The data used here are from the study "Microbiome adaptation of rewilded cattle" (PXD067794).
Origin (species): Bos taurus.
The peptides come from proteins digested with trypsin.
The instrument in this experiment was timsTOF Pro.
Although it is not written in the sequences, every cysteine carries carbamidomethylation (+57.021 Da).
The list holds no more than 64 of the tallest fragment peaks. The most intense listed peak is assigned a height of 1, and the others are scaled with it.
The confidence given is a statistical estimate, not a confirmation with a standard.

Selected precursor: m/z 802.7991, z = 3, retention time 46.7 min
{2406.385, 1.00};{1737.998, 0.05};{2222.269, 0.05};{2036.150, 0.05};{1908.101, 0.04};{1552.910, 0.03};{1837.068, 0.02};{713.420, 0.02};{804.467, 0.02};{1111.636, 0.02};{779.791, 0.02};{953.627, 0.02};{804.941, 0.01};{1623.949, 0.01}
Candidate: AISVQAVNAKPSTADVTLLRPVR, probability 90%
Theoretical neutral mass: 2405.3754 Da
Mass error: +0.0 ppm
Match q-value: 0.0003
Taxon: Bos taurus
Precursor neutral mass: 2405.375 Da
Order taken from the database: A1-I2, S3-Q5, K10-D15, V16-R20, P21-R23
Peak annotations: 953.627 y8 | 1552.910 y14 | 1623.949 y15 | 1737.998 y16 | 1837.068 y17 | 1908.101 y18 | 2222.269 y21 | 1111.636 y21^2 | 2036.150 b20 | 2406.385 prec